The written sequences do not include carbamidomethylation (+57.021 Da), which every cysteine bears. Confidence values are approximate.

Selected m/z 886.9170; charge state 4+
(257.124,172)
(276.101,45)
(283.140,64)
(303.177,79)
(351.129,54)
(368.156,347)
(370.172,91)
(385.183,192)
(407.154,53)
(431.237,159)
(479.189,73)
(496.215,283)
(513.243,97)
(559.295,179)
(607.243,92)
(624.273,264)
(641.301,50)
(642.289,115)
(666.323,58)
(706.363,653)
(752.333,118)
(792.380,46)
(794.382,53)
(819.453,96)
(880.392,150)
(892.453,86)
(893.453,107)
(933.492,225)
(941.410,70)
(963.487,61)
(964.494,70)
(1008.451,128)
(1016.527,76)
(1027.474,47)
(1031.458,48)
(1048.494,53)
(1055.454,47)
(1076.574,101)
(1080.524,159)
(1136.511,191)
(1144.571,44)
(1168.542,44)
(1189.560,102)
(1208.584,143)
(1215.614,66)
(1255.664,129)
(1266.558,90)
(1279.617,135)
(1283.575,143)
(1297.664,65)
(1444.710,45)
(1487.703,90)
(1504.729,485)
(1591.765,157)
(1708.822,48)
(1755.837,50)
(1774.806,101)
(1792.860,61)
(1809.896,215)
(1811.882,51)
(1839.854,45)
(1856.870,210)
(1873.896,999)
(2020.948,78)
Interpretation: (-17.03)-QQQQQQQQQFLQM(+15.99)PGQSPQAQM(+15.99)NIFQQQR
Estimated confidence: very high
Mods: cyclisation to pyroglutamate on the N-terminus, oxidation on M13 and oxidation on M22
Formula: C148H230N48O50S2
Calculated mass: 3543.6372 Da
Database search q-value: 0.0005
Protein: Transcriptional corepressor SEUSS (SEU, Q8W234)
Protein positions: 234-262
Organism: Arabidopsis thaliana
Order not fixed by the main ion series: Q1-Q3, L11-Q12, P14-Q16, P18-Q19, Q28-R29
Matched peaks: y16 (1873.896) | y5 (706.363) | y12 (1504.729) | b3 (368.156) | b4 (496.215) | b5 (624.273) | y7 (933.492) | y16-CH4SO (1809.896) | y16-NH3 (1856.870) | internal QQQ (385.183) | b9 (1136.511) | y4 (559.295) | internal QQ (257.124) | y8 (1080.524) | y3 (431.237) | y13 (1591.765) | b7 (880.392) | b10 (1283.575) | y9 (1208.584) | y10 (1279.617) | b8 (1008.451) | b6 (752.333) | internal QQQQ (513.243) | y6 (819.453) | b5-NH3 (607.243) | internal PGQS (370.172) | y12-NH3 (1487.703) | b10-NH3 (1266.558) | y2 (303.177) | y17 (2020.948) | y8-CH4SO (1016.527) | b4-NH3 (479.189) | internal PGQ (283.140) | b3-NH3 (351.129) | internal QM(+15.99) (276.101)

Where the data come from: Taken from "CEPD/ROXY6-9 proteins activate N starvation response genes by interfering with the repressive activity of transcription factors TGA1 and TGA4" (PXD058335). Material from Arabidopsis thaliana was analysed. The sample: strain: Col-0; material: root; treatment: biotin 150 µM, 1 h; extract: streptavidin pull-down of biotinylated proteins. Proteolytic enzyme: trypsin. The mass spectrometer was Q Exactive HF. Processing: isotope clusters collapsed and converted to charge 1; other peaks left as measured.